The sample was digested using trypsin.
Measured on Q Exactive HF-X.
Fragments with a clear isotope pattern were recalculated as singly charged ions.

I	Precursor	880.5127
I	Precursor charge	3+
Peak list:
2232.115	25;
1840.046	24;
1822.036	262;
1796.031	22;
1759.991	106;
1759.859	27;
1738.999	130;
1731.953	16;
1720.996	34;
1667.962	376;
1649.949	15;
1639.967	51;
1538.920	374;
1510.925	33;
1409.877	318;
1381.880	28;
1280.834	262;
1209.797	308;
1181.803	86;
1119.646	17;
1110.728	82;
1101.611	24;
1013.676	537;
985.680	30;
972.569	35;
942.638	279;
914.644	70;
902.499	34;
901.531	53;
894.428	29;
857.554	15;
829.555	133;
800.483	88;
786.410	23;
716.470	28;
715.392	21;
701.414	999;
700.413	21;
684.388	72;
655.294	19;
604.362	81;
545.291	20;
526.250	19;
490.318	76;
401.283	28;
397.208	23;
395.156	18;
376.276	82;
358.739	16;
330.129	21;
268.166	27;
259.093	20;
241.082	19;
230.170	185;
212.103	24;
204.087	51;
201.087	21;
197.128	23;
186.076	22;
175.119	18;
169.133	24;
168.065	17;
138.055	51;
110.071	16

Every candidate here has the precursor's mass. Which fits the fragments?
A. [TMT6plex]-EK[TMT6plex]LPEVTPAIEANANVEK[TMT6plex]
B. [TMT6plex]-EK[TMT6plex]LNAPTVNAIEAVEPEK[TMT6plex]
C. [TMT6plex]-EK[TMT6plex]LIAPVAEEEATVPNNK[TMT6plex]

C

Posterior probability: 99%
Peak annotations: internal PV-28 (169.13) | internal PV (197.13) | internal AE (201.09) | internal PN (212.10) | tag ion (230.17) | internal EE-18 (241.08) | internal EE (259.09) | internal APV (268.17) | internal AEE (330.13) | b2^2+ (358.74) | y1 (376.28) | internal PVAE (397.21) | y2 (490.32) | internal PVAEE (526.25) | y3 (604.36) | internal PVAEEE (655.29) | y4-17 (684.39) | y4 (701.41) | b2 (716.47) | y5 (800.48) | b3 (829.56) | y6 (901.53) | a4 (914.64) | b4 (942.64) | y7 (972.57) | a5 (985.68) | b5 (1013.68) | y8 (1101.61) | b6 (1110.73) | a7 (1181.80) | b7 (1209.80) | b8 (1280.83) | a9 (1381.88) | b9 (1409.88) | a10 (1510.93) | b10 (1538.92) | a11 (1639.97) | b11-18 (1649.95) | b11 (1667.96) | b12-18 (1721.00) | b12 (1739.00) | b13-18 (1822.04) | b13 (1840.05)